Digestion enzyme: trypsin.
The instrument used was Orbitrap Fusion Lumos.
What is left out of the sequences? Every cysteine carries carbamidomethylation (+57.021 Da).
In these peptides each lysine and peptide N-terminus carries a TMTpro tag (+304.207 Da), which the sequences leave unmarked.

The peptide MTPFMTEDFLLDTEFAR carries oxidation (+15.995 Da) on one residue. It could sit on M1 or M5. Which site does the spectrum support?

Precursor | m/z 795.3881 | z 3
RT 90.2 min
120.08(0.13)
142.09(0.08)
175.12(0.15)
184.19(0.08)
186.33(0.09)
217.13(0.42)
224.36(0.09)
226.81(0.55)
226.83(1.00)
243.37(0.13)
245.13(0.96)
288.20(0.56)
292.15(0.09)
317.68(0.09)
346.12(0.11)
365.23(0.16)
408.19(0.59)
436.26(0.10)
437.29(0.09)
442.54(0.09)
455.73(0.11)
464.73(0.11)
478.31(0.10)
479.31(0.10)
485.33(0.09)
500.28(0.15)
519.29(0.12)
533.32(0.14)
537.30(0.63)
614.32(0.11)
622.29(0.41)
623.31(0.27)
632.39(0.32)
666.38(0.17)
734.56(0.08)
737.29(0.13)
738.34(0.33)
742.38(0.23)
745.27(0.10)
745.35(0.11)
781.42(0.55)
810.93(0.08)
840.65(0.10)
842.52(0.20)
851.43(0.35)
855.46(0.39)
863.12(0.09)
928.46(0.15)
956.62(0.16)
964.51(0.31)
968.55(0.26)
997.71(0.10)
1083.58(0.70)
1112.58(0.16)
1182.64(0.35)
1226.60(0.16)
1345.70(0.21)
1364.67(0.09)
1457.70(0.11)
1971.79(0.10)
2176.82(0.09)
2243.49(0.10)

It is M5, and not M1, that fits b1 at 436.26, b2 at 537.30 and b4 at 781.42. The location is M5: MTPFM(ox)TEDFLLDTEFAR.

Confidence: almost certain
Fragment ions: imm F (120.08); y1 (175.12); internal TED (346.12); b1 (436.26); b2-H2O (519.29); b2 (537.30); y5 (623.31); y6 (738.34); b4 (781.42); y7 (851.43); b5 (928.46); y8 (964.51); y10 (1226.60)